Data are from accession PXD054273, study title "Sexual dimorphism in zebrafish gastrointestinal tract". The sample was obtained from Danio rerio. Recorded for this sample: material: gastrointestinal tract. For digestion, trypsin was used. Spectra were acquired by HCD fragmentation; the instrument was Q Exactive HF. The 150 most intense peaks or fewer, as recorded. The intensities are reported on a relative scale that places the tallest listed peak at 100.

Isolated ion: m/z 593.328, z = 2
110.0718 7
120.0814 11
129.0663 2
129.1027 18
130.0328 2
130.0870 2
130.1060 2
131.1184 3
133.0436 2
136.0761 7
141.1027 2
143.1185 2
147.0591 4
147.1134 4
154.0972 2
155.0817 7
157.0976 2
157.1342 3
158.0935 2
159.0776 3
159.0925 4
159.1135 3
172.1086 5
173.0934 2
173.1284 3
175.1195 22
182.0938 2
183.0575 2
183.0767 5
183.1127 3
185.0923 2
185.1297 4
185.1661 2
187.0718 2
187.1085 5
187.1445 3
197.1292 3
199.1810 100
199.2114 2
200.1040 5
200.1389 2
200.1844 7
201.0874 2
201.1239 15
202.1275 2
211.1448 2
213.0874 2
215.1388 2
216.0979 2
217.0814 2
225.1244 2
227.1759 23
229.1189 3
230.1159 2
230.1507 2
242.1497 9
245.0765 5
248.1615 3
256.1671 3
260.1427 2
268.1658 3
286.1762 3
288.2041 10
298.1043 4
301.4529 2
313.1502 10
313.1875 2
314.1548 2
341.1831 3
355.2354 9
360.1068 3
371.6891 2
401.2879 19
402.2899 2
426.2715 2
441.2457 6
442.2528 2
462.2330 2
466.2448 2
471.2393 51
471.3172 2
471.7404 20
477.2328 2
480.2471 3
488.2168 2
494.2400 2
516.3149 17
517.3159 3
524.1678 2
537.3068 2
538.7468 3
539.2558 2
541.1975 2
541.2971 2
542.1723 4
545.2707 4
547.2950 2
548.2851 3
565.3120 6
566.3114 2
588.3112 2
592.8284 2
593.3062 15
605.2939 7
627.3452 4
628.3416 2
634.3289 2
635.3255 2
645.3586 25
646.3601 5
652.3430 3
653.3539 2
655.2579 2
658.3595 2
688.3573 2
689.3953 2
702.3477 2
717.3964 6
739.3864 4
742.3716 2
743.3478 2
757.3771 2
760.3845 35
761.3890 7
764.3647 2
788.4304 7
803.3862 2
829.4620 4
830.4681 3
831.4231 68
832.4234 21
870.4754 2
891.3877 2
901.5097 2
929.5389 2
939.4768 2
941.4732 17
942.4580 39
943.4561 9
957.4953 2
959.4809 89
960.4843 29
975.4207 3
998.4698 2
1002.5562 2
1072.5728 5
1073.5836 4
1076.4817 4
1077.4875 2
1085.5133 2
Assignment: LIQADEDLLR
Certainty: confident, 99%
Modified residues: none; Intensity explained: 67%; Backbone bonds with an ion: 9 of 9; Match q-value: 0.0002; From protein: NME/NM23 nucleoside diphosphate kinase 2a isoform X1 (nme2a, A0A8M9QIK4); Location: 66-75; Residues the ladder does not order: none
Peak assignments: 158.0935 [y(1)-NH3] | 159.0776 [int. AD-CO] | 172.1086 [int. QA-CO] | 175.1195 [y(1)] | 187.0718 [int. AD] | 199.1810 [a(2)] | 200.1040 [int. QA] | 201.1239 [int. DL-CO] | 202.1275 [int. DL-CO iso1] | 217.0814 [int. DE-CO] | 227.1759 [b(2)] | 229.1189 [int. DL] | 242.1497 [int. IQ] | 245.0765 [int. DE] | 288.2041 [y(2)] | 313.1875 [int. IQA] | 355.2354 [b(3)] | 360.1068 [int. DED] | 371.6891 [y(6)-H2O²⁺] | 401.2879 [y(3)] | 402.2899 [y(3) iso1] | 426.2715 [b(4)] | 471.2393 [y(8)-H2O²⁺] | 471.7404 [y(8)-H2O²⁺ iso1] | 480.2471 [y(8)²⁺] | 516.3149 [y(4)] | 517.3159 [y(4) iso1] | 541.2971 [b(5)] | 627.3452 [y(5)-H2O] | 645.3586 [y(5)] | 646.3601 [y(5) iso1] | 742.3716 [y(6)-H2O] | 760.3845 [y(6)] | 761.3890 [y(6) iso1] | 831.4231 [y(7)] | 832.4234 [y(7) iso1] | 941.4732 [y(8)-H2O] | 942.4580 [y(8)-NH3] | 943.4561 [y(8)-NH3 iso1] | 959.4809 [y(8)] | 960.4843 [y(8) iso1] | 1072.5728 [y(9)] | 1073.5836 [y(9) iso1]